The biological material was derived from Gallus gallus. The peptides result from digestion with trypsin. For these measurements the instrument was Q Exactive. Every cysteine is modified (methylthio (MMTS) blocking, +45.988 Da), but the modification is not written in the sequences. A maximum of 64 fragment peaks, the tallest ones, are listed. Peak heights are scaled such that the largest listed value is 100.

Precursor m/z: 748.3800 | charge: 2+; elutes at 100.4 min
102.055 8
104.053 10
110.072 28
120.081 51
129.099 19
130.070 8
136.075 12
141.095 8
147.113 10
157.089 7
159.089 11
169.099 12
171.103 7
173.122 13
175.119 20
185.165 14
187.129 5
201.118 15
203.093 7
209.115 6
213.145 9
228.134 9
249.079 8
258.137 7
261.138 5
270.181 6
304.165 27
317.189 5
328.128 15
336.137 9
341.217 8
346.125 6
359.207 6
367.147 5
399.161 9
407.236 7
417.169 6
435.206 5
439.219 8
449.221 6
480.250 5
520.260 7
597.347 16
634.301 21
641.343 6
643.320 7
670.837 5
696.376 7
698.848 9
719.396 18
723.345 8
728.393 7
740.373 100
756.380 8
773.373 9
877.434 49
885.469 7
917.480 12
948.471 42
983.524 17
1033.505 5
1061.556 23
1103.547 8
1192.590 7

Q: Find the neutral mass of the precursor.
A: 1494.745 Da, found by subtracting 1.00728 from the m/z and multiplying the difference by 2.

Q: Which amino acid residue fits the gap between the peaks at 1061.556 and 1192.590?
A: A gap of 131.034 fits methionine (M), residue mass 131.040.

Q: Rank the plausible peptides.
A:
* VGFMLAHPYGFTR (prob. 0.99)

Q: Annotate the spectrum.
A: [(104.05, "M immonium"), (110.07, "H immonium"), (120.08, "F immonium"), (136.08, "Y immonium"), (175.12, "y1"), (304.17, "b3"), (336.14, "int(GFM)"), (435.21, "b4"), (439.22, "y7(2+)"), (449.22, "int(GFML)"), (480.25, "y4"), (643.32, "y5"), (698.85, "y12(2+)"), (723.35, "y6-NH3"), (728.39, "a7"), (740.37, "y6"), (756.38, "b7"), (877.43, "y7"), (948.47, "y8"), (1061.56, "y9"), (1192.59, "y10")]

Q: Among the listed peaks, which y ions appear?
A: y1, y4, y5, y6, y7, y8, y9, y10 and y12.

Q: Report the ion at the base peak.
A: Peak m/z 740.373 -> y6: the last 6 residues (PYGFTR), charge 1+.

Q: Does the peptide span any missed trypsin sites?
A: The peptide contains none.

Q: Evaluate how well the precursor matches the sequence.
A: Theory gives m/z 748.3794; the error is then +0.8 ppm.